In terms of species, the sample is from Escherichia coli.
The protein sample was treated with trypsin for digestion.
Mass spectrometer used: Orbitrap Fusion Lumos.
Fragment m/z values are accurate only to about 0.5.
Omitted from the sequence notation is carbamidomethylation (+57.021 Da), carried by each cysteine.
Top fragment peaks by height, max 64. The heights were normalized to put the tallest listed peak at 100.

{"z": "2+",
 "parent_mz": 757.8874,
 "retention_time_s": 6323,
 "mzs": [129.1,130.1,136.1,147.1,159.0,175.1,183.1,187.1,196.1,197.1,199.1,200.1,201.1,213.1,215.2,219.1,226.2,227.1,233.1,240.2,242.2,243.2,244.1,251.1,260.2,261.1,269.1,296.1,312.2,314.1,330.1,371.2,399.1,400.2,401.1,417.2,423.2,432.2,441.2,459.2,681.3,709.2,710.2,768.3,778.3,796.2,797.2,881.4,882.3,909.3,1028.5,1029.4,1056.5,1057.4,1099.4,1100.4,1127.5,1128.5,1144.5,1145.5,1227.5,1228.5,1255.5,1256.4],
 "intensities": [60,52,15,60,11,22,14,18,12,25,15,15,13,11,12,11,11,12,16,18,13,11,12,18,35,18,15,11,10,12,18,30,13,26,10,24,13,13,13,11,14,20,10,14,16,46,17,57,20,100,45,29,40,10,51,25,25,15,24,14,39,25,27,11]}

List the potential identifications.
MERYESLFAQLK
Confidence in the match: almost certain

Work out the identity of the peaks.
mz,ion
129.1,y1-H2O
136.1,immonium Y
147.1,y1
233.1,a2
242.2,y2-H2O
260.2,y2
261.1,b2
371.2,y3-NH3
399.1,b3-H2O
400.2,b3-NH3
417.2,b3
441.2,y4-H2O
459.2,y4
681.3,a5
709.2,b5
710.2,b5 M+1
768.3,a6
778.3,b6-H2O
796.2,b6
797.2,b6 M+1
909.3,b7
1056.5,b8
1057.4,b8 M+1
1127.5,b9
1128.5,b9 M+1
1255.5,b10
1256.4,b10 M+1

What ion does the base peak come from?
At m/z 909.3 the ion is b7, which denotes the first 7 residues (MERYESL), charge 1+.

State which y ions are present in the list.
y1, y2 and y4.